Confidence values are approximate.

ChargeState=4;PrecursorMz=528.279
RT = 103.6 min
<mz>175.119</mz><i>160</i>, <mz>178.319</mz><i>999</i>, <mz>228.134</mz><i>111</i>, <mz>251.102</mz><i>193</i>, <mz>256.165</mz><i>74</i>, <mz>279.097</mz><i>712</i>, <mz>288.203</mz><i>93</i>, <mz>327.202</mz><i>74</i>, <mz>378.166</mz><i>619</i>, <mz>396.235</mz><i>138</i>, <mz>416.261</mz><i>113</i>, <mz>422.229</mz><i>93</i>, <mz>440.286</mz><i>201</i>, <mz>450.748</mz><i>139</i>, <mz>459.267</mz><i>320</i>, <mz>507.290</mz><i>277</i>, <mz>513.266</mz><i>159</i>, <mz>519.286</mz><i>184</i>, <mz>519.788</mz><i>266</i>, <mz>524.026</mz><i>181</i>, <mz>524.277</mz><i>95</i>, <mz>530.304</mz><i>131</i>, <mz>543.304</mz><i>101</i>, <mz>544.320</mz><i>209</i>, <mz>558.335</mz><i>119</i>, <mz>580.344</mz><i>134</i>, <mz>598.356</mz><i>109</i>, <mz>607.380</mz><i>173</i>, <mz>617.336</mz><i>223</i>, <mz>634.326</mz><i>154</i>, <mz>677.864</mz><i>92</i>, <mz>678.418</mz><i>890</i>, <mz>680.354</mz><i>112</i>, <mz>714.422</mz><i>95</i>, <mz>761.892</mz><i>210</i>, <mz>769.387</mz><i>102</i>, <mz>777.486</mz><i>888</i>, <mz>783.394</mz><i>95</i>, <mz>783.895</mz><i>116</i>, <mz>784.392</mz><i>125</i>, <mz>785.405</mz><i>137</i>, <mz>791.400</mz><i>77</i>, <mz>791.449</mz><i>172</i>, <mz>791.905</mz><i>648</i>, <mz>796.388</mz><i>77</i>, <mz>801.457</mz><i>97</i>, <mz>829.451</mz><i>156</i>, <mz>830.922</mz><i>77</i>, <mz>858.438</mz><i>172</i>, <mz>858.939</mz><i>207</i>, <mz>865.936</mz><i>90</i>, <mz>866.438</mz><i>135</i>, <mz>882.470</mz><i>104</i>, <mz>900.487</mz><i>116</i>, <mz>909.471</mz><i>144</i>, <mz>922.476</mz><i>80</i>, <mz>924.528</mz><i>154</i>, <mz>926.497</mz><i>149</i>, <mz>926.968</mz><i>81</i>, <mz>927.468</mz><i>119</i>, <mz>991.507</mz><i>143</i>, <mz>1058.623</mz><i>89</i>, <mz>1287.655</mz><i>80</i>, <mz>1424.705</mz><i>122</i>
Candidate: QIHFFGLGASAPVAMDALHK
Probability correct: 0.90
Mods: none
Chemical formula: C97H148N26O25S
Monoisotopic mass: 2109.0830 Da
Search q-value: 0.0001
Stretches of unproven order: F5-L7, A9-V13, A14-A17, H19-K20
Explained peaks: c3 396.24, b7++ 422.23, b8++ 450.75, parent-NH3++++ 524.03, parent-NH3++++ isotope 524.28, c4 543.30, y13++ 634.33, z7 769.39, y16-H2O++ 783.90, y16-NH3++ 784.39, y7 785.41, z17++ 858.44, z17++ isotope 858.94, c17++ 865.94, y17++ 866.44, b8-H2O 882.47, b8 900.49, c18++ 922.48, z18++ 926.97, z18++ isotope 927.47, y19++ 991.51

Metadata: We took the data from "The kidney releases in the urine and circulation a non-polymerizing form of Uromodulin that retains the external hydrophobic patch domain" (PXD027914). Sample conditions: organism: Homo sapiens; method: Orbitrap Fusion Lumos, trypsin digest, EThcD. The digest was prepared with trypsin. Acquired with EThcD fragmentation.